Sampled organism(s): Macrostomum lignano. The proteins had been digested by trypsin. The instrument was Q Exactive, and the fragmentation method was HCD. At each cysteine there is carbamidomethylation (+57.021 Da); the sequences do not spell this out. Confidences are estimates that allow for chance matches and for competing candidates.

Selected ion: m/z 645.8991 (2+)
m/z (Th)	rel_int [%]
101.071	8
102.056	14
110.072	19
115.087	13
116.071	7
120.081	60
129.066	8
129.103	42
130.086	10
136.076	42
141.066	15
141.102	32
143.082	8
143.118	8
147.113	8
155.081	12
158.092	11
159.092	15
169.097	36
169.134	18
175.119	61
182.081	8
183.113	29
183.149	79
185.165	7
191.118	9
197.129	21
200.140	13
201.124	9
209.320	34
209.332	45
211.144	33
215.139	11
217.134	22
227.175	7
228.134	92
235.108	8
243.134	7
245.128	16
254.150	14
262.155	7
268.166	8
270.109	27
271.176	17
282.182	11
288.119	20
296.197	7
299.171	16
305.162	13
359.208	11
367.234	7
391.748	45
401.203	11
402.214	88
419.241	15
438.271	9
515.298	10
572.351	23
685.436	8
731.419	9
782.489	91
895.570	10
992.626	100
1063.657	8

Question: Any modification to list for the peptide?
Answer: No.

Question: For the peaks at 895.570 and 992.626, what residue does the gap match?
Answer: Observed 97.056, residue mass 97.053, matched to proline (P).

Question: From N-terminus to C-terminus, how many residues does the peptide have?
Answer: Length: 13 residues.

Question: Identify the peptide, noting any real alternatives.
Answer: AGVAPLPIVQVAR, 0.99

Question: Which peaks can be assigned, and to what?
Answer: a2 (101.07); b2 (129.07); y1-NH3 (158.09); y1 (175.12); a3 (200.14); b3 (228.13); int VAP (268.17); a4 (271.18); int APL (282.18); b4 (299.17); y7²⁺ (391.75); int PIVQ (438.27); y5 (572.35); y6 (685.44); y7 (782.49); y8 (895.57); y9 (992.63); y10 (1063.66)